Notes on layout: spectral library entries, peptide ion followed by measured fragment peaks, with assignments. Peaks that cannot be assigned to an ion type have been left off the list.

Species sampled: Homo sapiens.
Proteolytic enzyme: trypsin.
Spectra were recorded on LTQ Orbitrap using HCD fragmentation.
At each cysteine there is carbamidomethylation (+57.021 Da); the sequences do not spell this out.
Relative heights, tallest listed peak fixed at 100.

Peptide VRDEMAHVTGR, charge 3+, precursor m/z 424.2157
110.071 100 H immonium
175.119 27 y1
285.161 17 y5++
333.188 37 y3
432.255 48 y4
500.247 20 b4
569.314 16 y5
631.287 13 b5
674.326 26 a6
702.322 60 b6
How sure: very high

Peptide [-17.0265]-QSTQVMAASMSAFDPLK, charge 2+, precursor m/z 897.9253
230.113 13 int TQ
299.134 10 int STQ-H2O
317.145 11 int STQ
357.249 44 y3
410.166 24 b4-H2O
428.177 83 b4
472.275 17 y4
499.250 28 a5
527.245 100 b5
619.343 10 y5
658.286 33 b6
690.381 10 y6
729.323 27 b7
748.358 9 y14++
777.412 21 y7
908.453 19 y8
995.484 56 y9
1066.521 61 y10
1137.556 73 y11
1268.597 93 y12
1367.663 17 y13
How sure: very high

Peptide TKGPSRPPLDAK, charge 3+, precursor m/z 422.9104
129.102 100 y1-H2O
130.086 11 y1-NH3
147.113 20 y1
200.139 5 y2-H2O
212.139 5 b2-H2O
218.150 40 y2
230.150 6 b2
333.177 4 y3
398.215 9 int GPSR
490.779 6 y9++
519.290 36 y10++
640.365 5 y6
How sure: very high